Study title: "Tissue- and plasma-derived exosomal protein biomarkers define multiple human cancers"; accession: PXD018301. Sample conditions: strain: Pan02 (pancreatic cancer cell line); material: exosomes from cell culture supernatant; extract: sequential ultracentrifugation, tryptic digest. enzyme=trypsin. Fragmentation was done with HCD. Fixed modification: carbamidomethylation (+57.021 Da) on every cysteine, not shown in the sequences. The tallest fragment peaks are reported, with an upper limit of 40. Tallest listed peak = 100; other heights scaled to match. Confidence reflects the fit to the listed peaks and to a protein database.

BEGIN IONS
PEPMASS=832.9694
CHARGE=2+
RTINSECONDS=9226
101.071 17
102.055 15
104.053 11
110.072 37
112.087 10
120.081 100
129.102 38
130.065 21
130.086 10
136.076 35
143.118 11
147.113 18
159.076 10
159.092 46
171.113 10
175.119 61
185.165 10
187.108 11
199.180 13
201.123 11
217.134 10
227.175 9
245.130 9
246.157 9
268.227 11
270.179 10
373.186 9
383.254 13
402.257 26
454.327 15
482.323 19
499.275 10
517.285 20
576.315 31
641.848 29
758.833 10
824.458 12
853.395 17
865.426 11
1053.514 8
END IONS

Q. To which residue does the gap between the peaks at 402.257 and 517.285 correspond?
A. The interval measures 115.028 and matches aspartate (D), residue mass 115.027.

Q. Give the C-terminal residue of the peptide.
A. That is arginine (R).

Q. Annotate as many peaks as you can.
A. 175.119 [y1 +R], 402.257 [y3 +AR], 517.285 [y4 +D], 641.848 [y11^2], 268.227 [b1 +[+210.1984]-G], 383.254 [b2 +D], 482.323 [b3 +V], 499.275 [y4-H2O], 865.426 [y7-NH3], 1053.514 [y9-NH3], 454.327 [a3], 824.458 [prec-NH3^2], 110.072 [H immonium], 112.087 [R-NH3 immonium]

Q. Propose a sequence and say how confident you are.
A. [+210.1984]-GDVLSTHLDDARR
Estimated confidence: strong, 90%

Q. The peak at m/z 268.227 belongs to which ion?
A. m/z: 268.227 | Ion: b1 | Description: the first residue (G), charge 1+

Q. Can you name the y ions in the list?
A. y1, y3, y4 and y11.

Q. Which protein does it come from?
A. Protein Niban 2 (NIBAN2, Q96TA1, Homo sapiens), residues 2 to 14; it is shared, with other genes numbering 1.